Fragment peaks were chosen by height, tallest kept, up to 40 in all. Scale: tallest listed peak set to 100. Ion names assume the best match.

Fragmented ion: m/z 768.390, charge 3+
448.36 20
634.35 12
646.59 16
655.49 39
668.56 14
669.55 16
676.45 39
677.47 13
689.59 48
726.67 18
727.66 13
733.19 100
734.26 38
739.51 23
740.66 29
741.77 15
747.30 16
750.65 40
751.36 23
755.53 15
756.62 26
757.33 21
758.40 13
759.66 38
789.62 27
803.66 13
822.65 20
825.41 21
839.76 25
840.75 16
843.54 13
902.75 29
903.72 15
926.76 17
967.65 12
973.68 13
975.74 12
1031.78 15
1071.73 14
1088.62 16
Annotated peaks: 668.56 = y6 | 739.51 = y7 +A | 967.65 = y9 +DI | 689.59 = y13++ | 733.19 = y14++ +S | 789.62 = y15++ +I | 655.49 = b6 | 839.76 = b8 +AI | 926.76 = b9 +S | 822.65 = b8-NH3 | 726.67 = b7 or b14++ | 840.75 = b8 isotope
Putative peptide: QNSVILAISPANQDIATSDAM[Oxidation]K - high
Modifications: oxidation on M21; Elemental formula: C96H163N27O36S; Backbone bonds with an ion: 7 of 21; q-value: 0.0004; Protein: Uncharacterized protein DL1A-1 (DL1A-1, D8SVZ5); Location: 175-196; Order not fixed by the main ion series: Q1-L6, P10-Q13, D14-I15, T17-K22

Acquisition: Species of origin: Selaginella moellendorffii. Conditions of this sample: run type: fraction series; material: green tissue; extract: native protein extract, size exclusion chromatography; fraction: SEC fraction 06. Proteins were proteolysed with trypsin. The peptides were measured on Orbitrap Fusion Lumos. Fragment tolerance: 0.5 m/z.